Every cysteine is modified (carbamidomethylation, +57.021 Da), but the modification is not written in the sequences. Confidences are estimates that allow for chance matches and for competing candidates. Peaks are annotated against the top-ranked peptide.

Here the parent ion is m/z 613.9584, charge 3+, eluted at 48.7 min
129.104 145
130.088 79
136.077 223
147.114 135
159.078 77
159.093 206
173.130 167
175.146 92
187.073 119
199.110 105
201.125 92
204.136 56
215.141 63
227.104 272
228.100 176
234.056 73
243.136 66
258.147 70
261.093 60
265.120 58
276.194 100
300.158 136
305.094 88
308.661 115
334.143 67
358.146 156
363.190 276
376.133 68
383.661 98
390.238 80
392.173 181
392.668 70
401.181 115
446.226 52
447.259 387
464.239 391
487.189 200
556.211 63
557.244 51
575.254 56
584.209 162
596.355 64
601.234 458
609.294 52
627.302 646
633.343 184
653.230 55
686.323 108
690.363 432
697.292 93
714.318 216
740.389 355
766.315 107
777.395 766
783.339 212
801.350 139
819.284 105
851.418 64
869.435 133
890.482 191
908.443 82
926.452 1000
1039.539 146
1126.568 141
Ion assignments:
ion	m/z
y_1-18	129.10
y_1-17	130.09
Imm-Y	136.08
y_1	147.11
internal GE-28	159.08
internal LS-28	173.13
internal GE	187.07
a_2	199.11
internal LS	201.13
internal EI-28	215.14
b_2	227.10
internal EI	243.14
y_2-18	258.15
internal EM	261.09
internal YT	265.12
internal IGE	300.16
b_3	358.15
y_3	363.19
y_4-18	446.23
y_4	464.24
b_4	487.19
b_5-17	584.21
b_5	601.23
y_5-18	609.29
y_5	627.30
a_6	686.32
b_6-17	697.29
b_6	714.32
y_6	740.39
b_7-18	783.34
b_7	801.35
y_7-18	851.42
y_7	869.44
y_8-18	908.44
y_8	926.45
y_9	1039.54
y_10	1126.57
Peptide call: PEMENLSIGEIYTSEK
Estimated confidence: 99%
Formula: C79H126N18O30S | Monoisotopic mass: 1838.8608 Da | Mass error: -4.0 ppm | Bonds covered: 13 of 15 | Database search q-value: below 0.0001 | From protein: Asparagine--tRNA ligase, cytoplasmic (LOC113503013, A0A7E5WIQ6) | Protein positions: 2-17 | Taxon: Trichoplusia ni | Measured neutral mass: 1838.853 Da | Stretches of unproven order: P1-E2, S14-E15

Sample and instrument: organism=Trichoplusia ni. The sample: strain: High Five cells; material: purified recombinant human UBR4/KCMF1/CALM1 complex with copurified insect proteins; extract: HisTrap affinity and size-exclusion purification. The proteins underwent trypsin digestion. Instrument: Orbitrap Exploris 480; fragmentation: HCD.